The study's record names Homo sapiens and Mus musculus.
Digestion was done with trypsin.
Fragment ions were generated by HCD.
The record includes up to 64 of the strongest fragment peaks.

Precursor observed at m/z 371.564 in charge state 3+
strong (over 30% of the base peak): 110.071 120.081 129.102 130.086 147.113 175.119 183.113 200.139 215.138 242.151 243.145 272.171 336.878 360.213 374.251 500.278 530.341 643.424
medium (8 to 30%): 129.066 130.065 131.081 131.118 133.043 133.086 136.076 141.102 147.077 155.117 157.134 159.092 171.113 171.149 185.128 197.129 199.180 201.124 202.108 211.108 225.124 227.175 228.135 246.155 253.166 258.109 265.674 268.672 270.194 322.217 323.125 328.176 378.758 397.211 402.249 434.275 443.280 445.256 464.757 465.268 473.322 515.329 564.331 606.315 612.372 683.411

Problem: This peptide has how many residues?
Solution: 10 residues in total.

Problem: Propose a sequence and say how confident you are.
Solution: NLELLGVARK
Match confidence: high, 99%
Also possible: none

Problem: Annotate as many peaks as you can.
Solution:
  129.102 y1-H2O
  130.086 y1-NH3
  147.113 y1
  200.139 a2
  211.108 b2-NH3
  228.135 b2
  265.674 y5^2
  322.217 y6^2
  374.251 y3
  378.758 y7^2
  434.275 y8-H2O^2
  443.280 y8^2
  473.322 y4
  530.341 y5
  643.424 y6

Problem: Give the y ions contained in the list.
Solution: y1, y3, y4, y5, y6, y7 and y8.

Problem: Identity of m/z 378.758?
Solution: The annotation at m/z 378.758 is y7^2, which stands for the last 7 residues (LLGVARK), charge 2+.

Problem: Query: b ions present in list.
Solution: b2.